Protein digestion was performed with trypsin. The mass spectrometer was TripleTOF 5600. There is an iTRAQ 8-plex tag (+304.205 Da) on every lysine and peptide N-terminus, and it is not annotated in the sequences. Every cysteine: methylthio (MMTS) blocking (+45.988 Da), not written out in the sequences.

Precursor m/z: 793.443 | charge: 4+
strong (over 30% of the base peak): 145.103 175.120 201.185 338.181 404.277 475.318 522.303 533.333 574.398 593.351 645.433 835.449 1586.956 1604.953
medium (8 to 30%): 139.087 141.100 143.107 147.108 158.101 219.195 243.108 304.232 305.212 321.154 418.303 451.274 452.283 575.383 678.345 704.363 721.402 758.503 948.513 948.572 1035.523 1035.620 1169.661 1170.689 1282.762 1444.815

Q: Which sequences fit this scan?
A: VAVAIPNRPPDAVLTDTTSLNQAALYR (99%)

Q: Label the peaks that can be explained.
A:
m/z 175.120: y1
m/z 338.181: y2
m/z 451.274: y3
m/z 522.303: y4
m/z 593.351: y5
m/z 721.402: y6
m/z 835.449: y7
m/z 948.513: y8
m/z 404.277: b1
m/z 475.318: b2
m/z 645.433: b4
m/z 758.503: b5
m/z 1604.953: b13
m/z 321.154: y2-NH3
m/z 704.363: y6-NH3
m/z 1586.956: b13-H2O
m/z 243.108: NQ internal
m/z 305.212: cleaved tag

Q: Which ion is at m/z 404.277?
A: Peak at m/z 404.277, assigned b1: the first residue (V), charge 1+.

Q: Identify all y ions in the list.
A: y1, y2, y3, y4, y5, y6, y7 and y8.

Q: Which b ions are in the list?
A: b1, b2, b4, b5 and b13.